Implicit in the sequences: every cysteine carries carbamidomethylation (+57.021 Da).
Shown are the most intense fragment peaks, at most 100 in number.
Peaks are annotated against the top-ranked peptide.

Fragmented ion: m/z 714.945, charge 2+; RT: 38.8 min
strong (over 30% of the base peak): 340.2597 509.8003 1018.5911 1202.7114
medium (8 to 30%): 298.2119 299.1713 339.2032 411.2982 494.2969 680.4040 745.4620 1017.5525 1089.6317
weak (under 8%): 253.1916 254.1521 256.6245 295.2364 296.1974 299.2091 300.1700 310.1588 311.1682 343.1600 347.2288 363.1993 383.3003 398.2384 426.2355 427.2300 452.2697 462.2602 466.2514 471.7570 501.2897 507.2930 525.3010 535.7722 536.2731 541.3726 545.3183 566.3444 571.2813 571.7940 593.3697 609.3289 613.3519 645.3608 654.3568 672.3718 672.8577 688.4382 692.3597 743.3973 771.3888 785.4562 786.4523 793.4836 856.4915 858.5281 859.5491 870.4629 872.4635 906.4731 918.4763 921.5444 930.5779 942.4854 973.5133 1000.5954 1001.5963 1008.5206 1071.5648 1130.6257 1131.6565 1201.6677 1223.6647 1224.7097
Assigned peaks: 1018.5911 y9 | 509.8003 y9(2+) | 340.2597 b3 | 1202.7114 y11 | 1089.6317 y10 | 298.2119 ILA internal | 680.4040 y6 | 339.2032 PQL internal | 411.2982 b4 | 494.2969 y4 | 793.4836 y7 | 383.3003 a4 | 545.3183 y10(2+) | 672.3718 PQLSVF internal | 921.5444 y8 | 501.2897 y9-17(2+) | 593.3697 y5 | 347.2288 y3 | 525.3010 PQLSV internal | 426.2355 PQLS internal | 452.2697 y8-18(2+)
Possible identities:
1. LILAPQLSVFLSK (99%)
Mods: none
Elemental formula: C69H117N15O17
Bond coverage: 9 of 12
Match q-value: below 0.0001
Precursor neutral mass: 1427.875 Da

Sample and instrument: The sample under study is from Myxococcus xanthus. Recorded for this sample: material: cells; treatment: biotin 100 µM and cephalexin 35 µg/ml; time: 4 h; medium: 1% CTT liquid medium; extract: streptavidin enrichment of biotinylated proteins, on-bead tryptic digest. The digestion used trypsin. Peptides were fragmented with HCD and the spectra were recorded on Orbitrap Exploris 480.